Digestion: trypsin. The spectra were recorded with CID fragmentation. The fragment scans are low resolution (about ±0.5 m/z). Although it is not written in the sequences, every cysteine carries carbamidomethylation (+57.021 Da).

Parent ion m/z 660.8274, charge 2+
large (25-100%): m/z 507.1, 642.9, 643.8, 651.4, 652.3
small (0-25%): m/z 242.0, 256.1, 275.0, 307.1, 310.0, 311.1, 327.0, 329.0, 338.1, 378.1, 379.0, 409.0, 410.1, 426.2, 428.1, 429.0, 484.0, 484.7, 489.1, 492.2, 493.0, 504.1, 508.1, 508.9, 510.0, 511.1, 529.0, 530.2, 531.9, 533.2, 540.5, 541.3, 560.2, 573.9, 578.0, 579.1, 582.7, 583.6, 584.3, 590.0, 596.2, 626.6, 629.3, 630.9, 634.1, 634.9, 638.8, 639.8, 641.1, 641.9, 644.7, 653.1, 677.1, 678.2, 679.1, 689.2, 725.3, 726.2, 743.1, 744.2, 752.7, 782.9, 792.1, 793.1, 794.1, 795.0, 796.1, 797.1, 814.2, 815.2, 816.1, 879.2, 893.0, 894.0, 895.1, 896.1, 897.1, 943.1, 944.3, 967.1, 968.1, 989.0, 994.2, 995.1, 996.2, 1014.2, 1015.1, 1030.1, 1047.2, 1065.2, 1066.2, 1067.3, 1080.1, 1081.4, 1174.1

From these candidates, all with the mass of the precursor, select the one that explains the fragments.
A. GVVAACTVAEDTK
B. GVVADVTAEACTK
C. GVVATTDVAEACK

C; GVVATTDVAEACK. Per candidate, the matched b and y ions number 8 for A, 11 for B and 21 for C.

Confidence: 99%
Peak annotations:
y2: 307.1
b4: 327.0
y3: 378.1
y3 isotope: 379.0
b5: 428.1
b5 isotope: 429.0
y4: 507.1
y4 isotope: 508.1
b6: 529.0
y5: 578.0
y5 isotope: 579.1
y11 2+: 582.7
p-H2O 2+: 651.4
y6: 677.1
y6 isotope: 678.2
b8: 743.1
b8 isotope: 744.2
y7: 792.1
y7 isotope: 793.1
b9: 814.2
b9 isotope: 815.2
y8: 893.0
b10: 943.1
y9: 994.2
y9 isotope: 995.1
b11: 1014.2
y10: 1065.2
y10 isotope: 1066.2